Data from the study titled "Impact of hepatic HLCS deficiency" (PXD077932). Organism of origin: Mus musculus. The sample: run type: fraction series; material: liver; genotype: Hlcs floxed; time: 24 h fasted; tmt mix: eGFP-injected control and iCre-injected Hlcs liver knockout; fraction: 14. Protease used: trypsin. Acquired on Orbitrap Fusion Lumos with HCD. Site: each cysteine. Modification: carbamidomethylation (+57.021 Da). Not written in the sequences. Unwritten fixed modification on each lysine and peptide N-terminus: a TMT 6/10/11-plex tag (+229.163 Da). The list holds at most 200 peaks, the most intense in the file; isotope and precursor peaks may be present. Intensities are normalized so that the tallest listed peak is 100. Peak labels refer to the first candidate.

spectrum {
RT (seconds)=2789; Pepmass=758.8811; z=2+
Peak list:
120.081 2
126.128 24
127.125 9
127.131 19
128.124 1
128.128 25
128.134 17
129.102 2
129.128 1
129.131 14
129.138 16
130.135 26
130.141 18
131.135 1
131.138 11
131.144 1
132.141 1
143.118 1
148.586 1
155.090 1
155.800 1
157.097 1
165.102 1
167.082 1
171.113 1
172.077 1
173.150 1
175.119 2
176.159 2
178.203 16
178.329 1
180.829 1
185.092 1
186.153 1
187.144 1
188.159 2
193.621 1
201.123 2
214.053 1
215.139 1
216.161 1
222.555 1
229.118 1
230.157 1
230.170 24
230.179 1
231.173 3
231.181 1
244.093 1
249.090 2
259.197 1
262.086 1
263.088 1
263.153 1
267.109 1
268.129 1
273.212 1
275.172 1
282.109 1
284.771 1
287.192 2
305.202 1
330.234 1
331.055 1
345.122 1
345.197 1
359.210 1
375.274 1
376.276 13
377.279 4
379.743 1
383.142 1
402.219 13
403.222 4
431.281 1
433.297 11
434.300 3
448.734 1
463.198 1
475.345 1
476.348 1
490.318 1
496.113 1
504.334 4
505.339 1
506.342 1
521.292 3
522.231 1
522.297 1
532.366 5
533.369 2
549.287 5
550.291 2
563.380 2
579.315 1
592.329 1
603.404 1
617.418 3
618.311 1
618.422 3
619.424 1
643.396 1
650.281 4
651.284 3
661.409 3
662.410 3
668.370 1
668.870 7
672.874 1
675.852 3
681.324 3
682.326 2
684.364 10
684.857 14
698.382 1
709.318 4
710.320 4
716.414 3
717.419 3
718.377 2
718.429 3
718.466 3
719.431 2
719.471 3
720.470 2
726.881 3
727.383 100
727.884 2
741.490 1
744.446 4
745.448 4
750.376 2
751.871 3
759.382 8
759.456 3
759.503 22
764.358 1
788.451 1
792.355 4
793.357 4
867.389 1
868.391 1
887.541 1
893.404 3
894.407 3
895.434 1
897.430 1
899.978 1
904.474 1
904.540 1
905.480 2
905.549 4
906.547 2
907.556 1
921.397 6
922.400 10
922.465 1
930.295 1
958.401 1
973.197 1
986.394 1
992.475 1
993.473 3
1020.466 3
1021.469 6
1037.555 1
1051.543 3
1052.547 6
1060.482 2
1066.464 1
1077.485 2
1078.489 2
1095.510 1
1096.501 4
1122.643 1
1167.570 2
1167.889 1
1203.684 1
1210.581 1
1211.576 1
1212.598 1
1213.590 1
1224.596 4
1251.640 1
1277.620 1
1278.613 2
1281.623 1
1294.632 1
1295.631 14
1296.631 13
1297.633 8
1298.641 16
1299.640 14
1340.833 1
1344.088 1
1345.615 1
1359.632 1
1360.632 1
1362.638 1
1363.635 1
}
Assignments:
376.28	y1
433.30	y2
532.37	y3
661.41	y4
287.19	b1
402.22	b2
549.29	b3
709.32	b4
643.40	y4-H2O
744.45	y5-CH4SO
904.47	y6-CH4SO
1051.54	y7-CH4SO
792.36	b5-CH4SO
921.40	b6-CH4SO
1020.47	b7-CH4SO
1077.49	b8-CH4SO
259.20	a1
521.29	a3
681.32	a4
726.88	p-CH4SO²⁺
120.08	imm F
230.17	tag ion
126.13	reporter
127.13	reporter
127.13	reporter
128.12	reporter
128.13	reporter
128.13	reporter
129.13	reporter
129.13	reporter
129.14	reporter
130.14	reporter
130.14	reporter
131.14	reporter
131.14	reporter
131.14	reporter
132.14	reporter+i
231.17	tag ion+i
377.28	y1+i
403.22	b2+i
434.30	y2+i
522.30	a3+i
533.37	y3+i
550.29	b3+i
682.33	a4+i
710.32	b4+i
745.45	y5-CH4SO+i
793.36	b5-CH4SO+i
Possible peptides: {"GDFCM(ox)EVGK": 0.99}
PTMs: oxidation on M5
Calculated monoisotopic mass: 1515.7467 Da
Mass error: +0.6 ppm
Backbone bonds with an ion: 8 of 8
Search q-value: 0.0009
Source protein: Nucleoside diphosphate kinase 3 (Nme3, Q9WV85)
Taxon: Mus musculus